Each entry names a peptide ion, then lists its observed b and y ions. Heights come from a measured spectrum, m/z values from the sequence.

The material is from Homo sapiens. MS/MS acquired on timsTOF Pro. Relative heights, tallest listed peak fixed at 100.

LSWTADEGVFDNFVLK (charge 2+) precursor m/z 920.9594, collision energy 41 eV
[359.265,100.0] <y3>
[959.447,100.0] <b9>
[506.334,95.3] <y4>
[860.378,94.1] <b8>
[1454.716,92.9] <y13>
[803.357,90.6] <b7>
[620.377,78.8] <y5>
[882.472,76.5] <y7>
[1353.668,65.9] <y12>
[488.250,64.7] <b4>
[981.540,58.8] <y8>
[1282.631,57.7] <y11>
[1167.604,56.5] <y10>
[1038.562,49.4] <y9>
[1335.585,36.5] <b12>
[735.404,34.1] <y6>
[674.314,31.8] <b6>

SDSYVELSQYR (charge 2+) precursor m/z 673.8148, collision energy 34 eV
[795.400,100.0] <y6>
[666.357,79.5] <y5>
[894.468,79.1] <y7>
[553.273,47.7] <y4>
[1057.531,40.5] <y8>
[290.098,36.8] <b3>
[1144.563,35.0] <y9>
[453.162,9.5] <b4>

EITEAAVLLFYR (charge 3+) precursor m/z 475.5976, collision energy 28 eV
[485.251,100.0] <y3>
[952.561,100.0] <y8>
[711.419,97.4] <y5>
[344.182,86.9] <b3>
[598.335,85.1] <y4>
[810.487,83.3] <y6>
[615.298,55.3] <b6>
[544.261,45.6] <b5>
[881.524,26.3] <y7>

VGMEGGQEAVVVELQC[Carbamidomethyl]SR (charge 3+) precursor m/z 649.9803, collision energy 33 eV
[792.367,100.0] <y6>
[663.324,67.3] <y5>
[788.324,66.4] <b8>
[891.435,56.6] <y7>
[422.182,48.8] <y3>
[859.361,35.1] <b9>
[550.240,33.2] <y4>
[766.380,27.8] <y14(2+)>
[990.504,27.3] <y8>
[1057.498,27.3] <b11>
[659.282,18.5] <b7>
[958.430,10.7] <b10>
[896.422,4.9] <y16(2+)>

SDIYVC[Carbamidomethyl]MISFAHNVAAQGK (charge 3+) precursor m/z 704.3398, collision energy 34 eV
[565.291,100.0] <y11(2+)>
[816.903,79.6] <y15(2+)>
[316.150,79.0] <b3>
[824.437,72.9] <y8>
[573.336,63.6] <y6>
[767.369,62.4] <y14(2+)>
[687.353,59.3] <y13(2+)>
[474.267,55.6] <y5>
[898.435,53.7] <y16(2+)>
[578.282,52.5] <b5>
[869.353,52.5] <b7>
[895.474,46.9] <y9>
[687.378,45.1] <y7>
[479.214,42.6] <b4>
[1373.699,29.0] <y13>
[1042.543,21.6] <y10>
[954.977,14.2] <y17(2+)>
[1129.575,13.6] <y11>